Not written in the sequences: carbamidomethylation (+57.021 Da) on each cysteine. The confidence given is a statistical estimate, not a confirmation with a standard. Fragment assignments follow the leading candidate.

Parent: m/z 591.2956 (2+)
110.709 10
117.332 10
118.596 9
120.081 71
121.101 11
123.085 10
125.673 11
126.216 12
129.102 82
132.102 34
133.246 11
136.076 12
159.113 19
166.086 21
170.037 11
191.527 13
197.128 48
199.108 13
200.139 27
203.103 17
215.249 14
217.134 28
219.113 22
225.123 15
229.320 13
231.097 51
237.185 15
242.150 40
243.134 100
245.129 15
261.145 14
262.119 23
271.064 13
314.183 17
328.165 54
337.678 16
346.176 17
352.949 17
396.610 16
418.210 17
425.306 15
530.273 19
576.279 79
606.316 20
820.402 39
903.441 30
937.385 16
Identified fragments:
132.102: y1
261.145: y2
606.316: y5
200.139: b2
314.183: b3
576.279: b5
820.402: b7
243.134: y2-H2O
328.165: b6-H2O^2
903.441: b8-H2O
203.103: internal-TE-CO
217.134: internal-PF-CO
231.097: internal-TE
245.129: internal-PF
262.119: internal-NF
346.176: internal-PFT
120.081: Imm-F
Leading candidate: AKNFDPFTEL
Probability correct: 99%
Next best: none close
Precursor mass error: +0.2 ppm
Cleavages seen: 6 of 9
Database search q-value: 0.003
Precursor neutral mass: 1180.577 Da
Termini: one end was not made by the enzyme

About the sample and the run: The sample comes from Caenorhabditis elegans. Conditions of this sample: strain: syp-4::ha(ie29); gfp::cosa-1(meIs8); genotype: HA-tagged SYP-4, GFP-tagged COSA-1; material: meiotic nuclei from germline; time: young adult (48 hours after L1); medium: peptone-enriched nematode growth medium with E. coli OP50; treatment: bait: anti-HA antibody (SYP-4::HA); extract: anti-HA immunoprecipitation, in-gel digestion. The sample was digested using chymotrypsin.